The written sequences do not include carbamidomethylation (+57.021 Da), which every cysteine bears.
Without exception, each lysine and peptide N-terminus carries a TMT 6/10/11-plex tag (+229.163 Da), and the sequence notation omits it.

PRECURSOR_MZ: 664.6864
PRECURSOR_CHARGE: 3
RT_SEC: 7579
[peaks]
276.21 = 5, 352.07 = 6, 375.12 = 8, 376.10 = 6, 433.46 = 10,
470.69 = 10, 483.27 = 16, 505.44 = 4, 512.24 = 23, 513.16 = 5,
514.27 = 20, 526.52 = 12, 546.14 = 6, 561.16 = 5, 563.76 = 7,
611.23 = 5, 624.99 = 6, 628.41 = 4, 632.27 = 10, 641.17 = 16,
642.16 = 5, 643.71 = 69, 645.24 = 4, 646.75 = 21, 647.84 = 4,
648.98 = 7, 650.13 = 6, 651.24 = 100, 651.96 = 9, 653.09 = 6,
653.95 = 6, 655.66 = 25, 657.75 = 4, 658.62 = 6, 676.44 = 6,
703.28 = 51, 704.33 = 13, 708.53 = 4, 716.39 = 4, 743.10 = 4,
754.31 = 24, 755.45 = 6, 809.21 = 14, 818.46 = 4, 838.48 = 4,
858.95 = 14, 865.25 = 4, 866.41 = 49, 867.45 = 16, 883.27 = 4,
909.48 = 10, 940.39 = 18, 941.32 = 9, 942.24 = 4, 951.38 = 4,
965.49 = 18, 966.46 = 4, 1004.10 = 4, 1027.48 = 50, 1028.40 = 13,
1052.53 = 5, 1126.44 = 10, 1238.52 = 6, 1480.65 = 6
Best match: ISMAAYVSGELEHVTR [almost certain]
Mods: only the fixed ones
Chemical formula: C84[13C]4H143N22[15N]O27S
Calculated mass: 1991.0349 Da
Mass error: +1.2 ppm
Bonds covered: 13 of 15
Neutral mass: 1991.037 Da
Order not shown by the fragments: I1-M3
Matched peaks: 276.21 = y2, 375.12 = y3, 470.69 = y8^2, 483.27 = b7^2, 512.24 = y4, 513.16 = y4 iso1, 514.27 = y9^2, 526.52 = b8^2, 561.16 = b3, 563.76 = y10^2, 632.27 = b4, 641.17 = y5, 642.16 = y5 iso1, 645.24 = y11^2, 658.62 = precursor-H2O^3, 676.44 = b11^2, 703.28 = b5, 704.33 = b5 iso1, 716.39 = y13^2, 754.31 = y6, 755.45 = y6 iso1, 809.21 = b13^2, 858.95 = b14^2, 866.41 = b6, 867.45 = b6 iso1, 883.27 = y7, 909.48 = b15^2, 940.39 = y8, 941.32 = y8 iso1, 965.49 = b7, 966.46 = b7 iso1, 1027.48 = y9, 1028.40 = y9 iso1, 1052.53 = b8, 1126.44 = y10, 1238.52 = b10, 1480.65 = b12

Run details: The sample comes from Homo sapiens. Proteolytic enzyme: trypsin. Fragmentation: CID; instrument: Orbitrap Fusion. MS2 resolution: low (0.5 m/z tolerance).